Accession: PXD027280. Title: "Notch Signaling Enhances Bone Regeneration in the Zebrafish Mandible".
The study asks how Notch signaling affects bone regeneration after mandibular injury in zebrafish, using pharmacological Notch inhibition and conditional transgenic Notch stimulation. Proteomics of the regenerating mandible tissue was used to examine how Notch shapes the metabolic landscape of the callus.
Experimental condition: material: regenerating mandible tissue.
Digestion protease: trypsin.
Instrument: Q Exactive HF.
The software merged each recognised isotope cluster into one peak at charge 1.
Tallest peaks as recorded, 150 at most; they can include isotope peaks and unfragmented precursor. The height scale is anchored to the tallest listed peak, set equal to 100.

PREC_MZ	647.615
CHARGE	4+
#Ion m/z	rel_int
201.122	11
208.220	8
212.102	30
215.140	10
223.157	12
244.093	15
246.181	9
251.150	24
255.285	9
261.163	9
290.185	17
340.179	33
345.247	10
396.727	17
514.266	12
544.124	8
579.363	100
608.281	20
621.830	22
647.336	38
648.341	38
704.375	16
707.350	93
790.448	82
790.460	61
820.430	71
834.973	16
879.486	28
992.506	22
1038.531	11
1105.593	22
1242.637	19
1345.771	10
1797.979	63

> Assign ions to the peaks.
246.18: y2, 345.25: y3, 579.36: y5, 290.19: y5²⁺, 790.46: y7, 992.51: y9, 1105.59: y10, 1242.64: y11, 621.83: y11²⁺, 834.97: y15²⁺, 244.09: b2, 608.28: b5, 707.35: b6, 820.43: b7, 1345.77: b12, 1797.98: b16, 201.12: internal SL, 212.10: internal PN, 251.15: internal IH

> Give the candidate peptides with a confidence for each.
DQIHNVLVSLLLHLSDPNPHVVK
Posterior probability: 0.99

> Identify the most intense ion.
m/z 579.363 is identified as y5, representing the last 5 residues (PHVVK), charge 1+.